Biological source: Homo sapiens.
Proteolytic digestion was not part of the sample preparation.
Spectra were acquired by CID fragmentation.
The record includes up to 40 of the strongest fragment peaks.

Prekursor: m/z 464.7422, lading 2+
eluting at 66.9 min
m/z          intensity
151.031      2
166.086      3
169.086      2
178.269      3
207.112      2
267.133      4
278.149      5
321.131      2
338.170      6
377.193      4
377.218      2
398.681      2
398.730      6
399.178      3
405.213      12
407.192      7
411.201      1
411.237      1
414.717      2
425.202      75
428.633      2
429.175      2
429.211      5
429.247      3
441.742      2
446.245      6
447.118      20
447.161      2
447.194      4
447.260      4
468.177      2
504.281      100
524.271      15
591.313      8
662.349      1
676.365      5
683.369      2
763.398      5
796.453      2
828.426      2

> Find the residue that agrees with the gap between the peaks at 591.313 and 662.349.
Gap 71.036: alanine (A), residue mass 71.037.

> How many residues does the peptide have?
9 residues.

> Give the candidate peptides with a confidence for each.
AYGLVSATF (0.99)

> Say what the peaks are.
166.086 -> y1 | 267.133 -> y2 | 338.170 -> y3 | 425.202 -> y4 | 524.271 -> y5 | 405.213 -> b4 | 504.281 -> b5 | 591.313 -> b6 | 662.349 -> b7 | 763.398 -> b8 | 407.192 -> y4-H2O | 676.365 -> y7-H2O | 207.112 -> a2 | 377.218 -> a4

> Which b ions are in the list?
b4, b5, b6, b7 and b8.

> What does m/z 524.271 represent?
Assignment for m/z 524.271: y5, i.e. the last 5 residues (VSATF), charge 1+.

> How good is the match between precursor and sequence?
The computed m/z is 464.7424; the error is therefore -0.4 ppm.

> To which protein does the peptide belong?
Hippocampus abundant transcript 1 protein (MFSD14A, Q96MC6), residues 159 to 167.